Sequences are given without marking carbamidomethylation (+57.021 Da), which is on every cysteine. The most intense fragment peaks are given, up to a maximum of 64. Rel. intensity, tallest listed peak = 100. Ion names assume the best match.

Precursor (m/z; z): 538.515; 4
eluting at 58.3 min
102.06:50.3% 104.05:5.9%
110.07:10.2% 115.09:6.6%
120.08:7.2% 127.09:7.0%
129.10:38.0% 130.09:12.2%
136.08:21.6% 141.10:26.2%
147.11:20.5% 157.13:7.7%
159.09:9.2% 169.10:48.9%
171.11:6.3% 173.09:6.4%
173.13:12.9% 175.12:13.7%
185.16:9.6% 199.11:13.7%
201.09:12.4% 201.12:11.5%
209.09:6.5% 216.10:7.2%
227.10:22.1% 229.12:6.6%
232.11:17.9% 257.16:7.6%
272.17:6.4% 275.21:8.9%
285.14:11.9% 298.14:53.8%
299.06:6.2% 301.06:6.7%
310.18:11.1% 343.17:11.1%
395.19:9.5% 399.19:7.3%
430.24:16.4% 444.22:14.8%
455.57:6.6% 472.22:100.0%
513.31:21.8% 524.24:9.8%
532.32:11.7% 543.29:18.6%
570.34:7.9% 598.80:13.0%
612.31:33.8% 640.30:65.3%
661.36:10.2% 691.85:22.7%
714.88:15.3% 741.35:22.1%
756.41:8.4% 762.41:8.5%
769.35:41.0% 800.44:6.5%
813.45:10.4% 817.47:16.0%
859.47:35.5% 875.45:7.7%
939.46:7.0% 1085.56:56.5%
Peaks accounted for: 102.06 immonium E | 129.10 y(1)-18 | 130.09 y(1)-17 | 141.10 int. PA-28 | 147.11 y(1) | 159.09 immonium W | 169.10 int. PA | 171.11 int. PT-28 | 173.09 int. AE-28 | 199.11 int. PT | 201.09 int. AE | 209.09 int. EP-18 | 227.10 int. EP | 275.21 y(2) | 285.14 b(5)(2+) | 298.14 int. EPA | 343.17 b(3) | 395.19 int. PAEP | 399.19 int. PTEA | 430.24 y(7)(2+) | 444.22 a(4) | 472.22 b(4) | 524.24 int. PAEPE | 532.32 y(4) | 543.29 y(9)(2+) | 598.80 y(10)-18(2+) | 612.31 a(6) | 640.30 b(6) | 661.36 y(5) | 691.85 y(12)(2+) | 741.35 a(7) | 762.41 y(6) | 769.35 b(7) | 859.47 y(7) | 1085.56 y(9)
Proposed peptide: RGEEPAEPAEPEPTEAWKK
Conf.: firm
Could also be: n/a
Elemental formula: C94H143N25O33 | Explained intensity: 75% | Bonds covered: 12 of 18 | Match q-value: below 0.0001 | Protein match: Protein 4.1 (Epb41, A0A068WAQ5) | Position in protein: 382-400 | Protein's organism: Mus musculus | Order not shown by the fragments: R1-E3, P8-E10, P11-E12, A16-W17

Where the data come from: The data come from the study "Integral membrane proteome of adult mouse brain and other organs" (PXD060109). The sample under study is from Mus musculus. The sample: genotype: wild type; material: spleen; extract: integral membrane fraction (carbonate-extracted); time: adult. Peptides were generated by digestion with trypsin.